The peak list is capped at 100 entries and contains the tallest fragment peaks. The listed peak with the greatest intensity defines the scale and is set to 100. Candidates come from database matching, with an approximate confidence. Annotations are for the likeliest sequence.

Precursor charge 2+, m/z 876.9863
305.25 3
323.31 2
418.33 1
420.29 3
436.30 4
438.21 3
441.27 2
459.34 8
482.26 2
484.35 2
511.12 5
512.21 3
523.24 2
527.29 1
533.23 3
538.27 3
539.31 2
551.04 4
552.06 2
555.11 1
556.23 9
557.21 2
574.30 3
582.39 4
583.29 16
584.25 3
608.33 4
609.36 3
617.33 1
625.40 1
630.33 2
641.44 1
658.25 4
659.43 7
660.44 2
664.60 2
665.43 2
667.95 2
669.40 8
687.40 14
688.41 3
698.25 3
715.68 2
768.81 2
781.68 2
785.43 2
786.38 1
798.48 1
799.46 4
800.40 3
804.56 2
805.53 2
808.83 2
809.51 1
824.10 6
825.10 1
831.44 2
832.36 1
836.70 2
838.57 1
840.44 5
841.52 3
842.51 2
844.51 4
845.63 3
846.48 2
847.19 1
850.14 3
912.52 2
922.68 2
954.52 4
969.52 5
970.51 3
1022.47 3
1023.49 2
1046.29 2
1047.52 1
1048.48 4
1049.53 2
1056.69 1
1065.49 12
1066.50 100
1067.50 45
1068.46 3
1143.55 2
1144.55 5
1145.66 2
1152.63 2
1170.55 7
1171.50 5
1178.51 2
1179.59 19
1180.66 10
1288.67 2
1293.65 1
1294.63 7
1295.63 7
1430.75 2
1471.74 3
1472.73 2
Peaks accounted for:
y5	583.29
y6	698.25
y7	799.46
y8	912.52
y9	969.52
y10	1066.50
y11	1179.59
y12	1294.63
b4	459.34
b5	574.30
b6	687.40
b9	954.52
b11	1170.55
b14	1471.74
y10-H2O	1048.48
b3-H2O	305.25
b5-H2O	556.23
b6-H2O	669.40
a6	659.43
y5 iso1	584.25
b6 iso1	688.41
y9 iso1	970.51
y10 iso1	1067.50
b11 iso1	1171.50
y11 iso1	1180.66
y12 iso1	1295.63
b14 iso1	1472.73
Ranked matches:
* K[Label:13C(6)15N(2)]GEK[Label:13C(6)15N(2)]DIPGLTDTTVPR[Label:13C(6)15N(4)], 99%
Modified residues: a heavy SILAC label on K1, a heavy SILAC label on K4 and a heavy SILAC label on R16
Formula: C56[13C]18H127N13[15N]8O26
Protein: Small ribosomal subunit protein eS6 (RPS6, P62753)
Location: 116-131
Observed mass: 1751.958 Da
Order not shown by the fragments: K1-K4, T12-V14, P15-R16

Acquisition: The biological source of the sample is Homo sapiens. Digestion enzyme: trypsin. MS/MS on LTQ Orbitrap Velos, fragmentation by CID. Fragments were measured at unit resolution, so match them within 0.5 m/z.